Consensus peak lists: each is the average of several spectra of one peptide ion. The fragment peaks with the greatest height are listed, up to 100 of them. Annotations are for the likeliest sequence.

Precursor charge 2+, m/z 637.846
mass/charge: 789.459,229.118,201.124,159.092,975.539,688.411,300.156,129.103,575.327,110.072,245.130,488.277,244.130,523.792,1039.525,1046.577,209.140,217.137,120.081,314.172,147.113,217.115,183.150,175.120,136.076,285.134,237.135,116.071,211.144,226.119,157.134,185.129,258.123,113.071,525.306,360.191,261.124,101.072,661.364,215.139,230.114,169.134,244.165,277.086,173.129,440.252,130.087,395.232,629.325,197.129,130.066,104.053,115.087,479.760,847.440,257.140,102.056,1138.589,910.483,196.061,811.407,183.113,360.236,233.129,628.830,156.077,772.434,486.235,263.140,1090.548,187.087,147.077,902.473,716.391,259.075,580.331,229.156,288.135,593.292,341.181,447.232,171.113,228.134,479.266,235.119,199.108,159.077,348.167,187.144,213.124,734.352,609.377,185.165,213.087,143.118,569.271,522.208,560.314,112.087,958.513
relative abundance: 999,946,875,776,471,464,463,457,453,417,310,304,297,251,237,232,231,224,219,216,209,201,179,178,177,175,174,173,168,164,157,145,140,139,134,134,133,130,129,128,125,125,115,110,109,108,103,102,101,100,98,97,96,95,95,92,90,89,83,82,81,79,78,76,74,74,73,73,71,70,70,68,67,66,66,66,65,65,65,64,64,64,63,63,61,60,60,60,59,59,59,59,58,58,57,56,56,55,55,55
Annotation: 101.072 (Imm-Q); 112.087 (Imm-R-NH3); 129.103 (y1-H2O); 130.087 (y1-NH3); 147.113 (y1); 157.134 (int LA-CO); 159.092 (Imm-W); 185.129 (int LA); 187.144 (int TL-CO); 197.129 (int TL-H2O); 201.124 (a2); 215.139 (int TL); 229.118 (b2); 258.123 (int AW); 288.135 (int WT); 300.156 (b3); 360.236 (y3); 395.232 (y7++); 479.266 (y8-H2O++); 479.760 (y8-NH3++); 486.235 (b4); 523.792 (y9++); 569.271 (b5-H2O); 575.327 (y5); 580.331 (y10++); 688.411 (y6); 772.434 (y7-NH3); 789.459 (y7); 958.513 (y8-NH3); 975.539 (y8); 1046.577 (y9)
Rank 1: DLAWTLSQGRK, firm
Modified residues: none
Elemental formula: C56H91N17O17

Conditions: Organism of origin: Escherichia coli. Note that fragmentation was by HCD.